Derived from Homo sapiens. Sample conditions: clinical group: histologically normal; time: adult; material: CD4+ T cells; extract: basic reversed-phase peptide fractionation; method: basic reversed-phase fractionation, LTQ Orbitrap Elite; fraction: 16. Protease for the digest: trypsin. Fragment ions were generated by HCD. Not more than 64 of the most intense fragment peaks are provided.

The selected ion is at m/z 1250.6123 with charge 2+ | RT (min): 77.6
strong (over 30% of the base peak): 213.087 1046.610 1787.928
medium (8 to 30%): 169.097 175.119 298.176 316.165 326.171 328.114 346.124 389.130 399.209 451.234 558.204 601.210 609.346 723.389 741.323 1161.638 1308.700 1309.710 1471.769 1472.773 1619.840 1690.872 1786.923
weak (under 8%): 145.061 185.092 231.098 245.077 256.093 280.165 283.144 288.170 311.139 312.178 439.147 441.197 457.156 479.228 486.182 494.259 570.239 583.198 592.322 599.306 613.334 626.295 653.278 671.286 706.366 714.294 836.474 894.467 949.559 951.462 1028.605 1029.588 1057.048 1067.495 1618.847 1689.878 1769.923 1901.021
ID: (+43.01)-TEDPDLPAFYFDPLINPISHR
Certainty: 0.99
Close rivals: none found
Modified residues: carbamylation on the N-terminus
Monoisotopic mass: 2499.2070 Da
Precursor error: +1.2 ppm
Cleavages seen: 18 of 20
Order not shown by the fragments: E2-D3, P17-I18
Peaks accounted for:
145.061  b1
169.097  int. PA
175.119  y1
185.092  int. DP-CO
213.087  int. DP
245.077  int. ED
256.093  b2-H2O
280.165  int. PIS-H2O
283.144  int. FY-CO
298.176  int. PIS
311.139  int. FY
312.178  y2
316.165  int. PAF
326.171  int. PDL
328.114  int. DPD
389.130  b3
399.209  y3
441.197  int. DPDL
457.156  int. EDPD
479.228  int. PAFY
486.182  b4
494.259  int. PDLPA
583.198  b5-H2O
592.322  y5-NH3
601.210  b5
609.346  y5
626.295  int. PAFYF
706.366  y6-NH3
714.294  b6
723.389  y6
741.323  int. PAFYFD
836.474  y7
949.559  y8
1028.605  y9-H2O
1029.588  y9-NH3
1046.610  y9
1161.638  y10
1308.700  y11
1309.710  y11 iso1
1471.769  y12
1618.847  y13
1689.878  y14
1786.923  y15